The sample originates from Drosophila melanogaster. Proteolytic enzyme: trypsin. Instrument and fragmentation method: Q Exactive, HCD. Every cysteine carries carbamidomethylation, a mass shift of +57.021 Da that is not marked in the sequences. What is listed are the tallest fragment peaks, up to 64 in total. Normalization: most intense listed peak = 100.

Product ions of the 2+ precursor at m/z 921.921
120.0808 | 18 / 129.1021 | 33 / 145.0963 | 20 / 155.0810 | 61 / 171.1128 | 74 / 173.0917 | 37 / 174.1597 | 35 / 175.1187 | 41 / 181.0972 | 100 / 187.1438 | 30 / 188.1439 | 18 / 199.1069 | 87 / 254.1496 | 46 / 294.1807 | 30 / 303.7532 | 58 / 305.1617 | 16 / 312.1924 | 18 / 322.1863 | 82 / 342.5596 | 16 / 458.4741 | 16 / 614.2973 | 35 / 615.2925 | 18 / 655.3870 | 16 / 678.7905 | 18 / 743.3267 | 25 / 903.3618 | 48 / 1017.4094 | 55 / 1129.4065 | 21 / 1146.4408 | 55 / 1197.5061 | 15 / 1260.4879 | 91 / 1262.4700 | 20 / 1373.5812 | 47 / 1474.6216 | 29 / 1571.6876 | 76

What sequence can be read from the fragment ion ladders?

With a charge of 2+, the precursor at m/z 921.921 amounts to 1841.827 Da as a neutral molecule.

y ladder, starting at 19.018 for water plus a proton, read from the C-terminus:
y1 175.1187: +156.1009 = R
y2 322.1863: +147.0676 = F
y4 614.2973: +292.1110 = a gap, perhaps E + Y
y5 743.3267: +129.0294 = E
y6 903.3618: +160.0351 = C(+57.02)
y7 1017.4094: +114.0476 = N
y8 1146.4408: +129.0314 = E
y9 1260.4879: +114.0471 = N
y10 1373.5812: +113.0933 = L/I
y11 1474.6216: +101.0404 = T
y12 1571.6876: +97.0660 = P
Remainder from the last y ion to MH+: 271.15 = a gap, perhaps D + R

Partial sequence: (271.15 Da)PTLNENCE(292.1110 Da)FR. Each L may be isoleucine.

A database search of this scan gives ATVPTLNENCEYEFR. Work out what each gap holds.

The gap of 271.15 is ATV, calculated 271.153.
The gap of 292.1110 is YE, calculated 292.106.
Total: 1841.825 Da calculated, 1841.827 Da from the precursor.

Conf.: 0.99
Explained peaks:
120.08  imm(F)
145.10  a2
155.08  b2-H2O
171.11  PT-CO internal
173.09  b2
175.12  y1
181.10  PT-H2O internal
199.11  PT internal
254.15  b3-H2O
294.18  PTL-H2O internal
305.16  y2-NH3
312.19  PTL internal
322.19  y2
614.30  y4
678.79  y10-NH3²⁺
743.33  y5
903.36  y6
1017.41  y7
1129.41  y8-NH3
1146.44  y8
1260.49  y9
1373.58  y10
1474.62  y11
1571.69  y12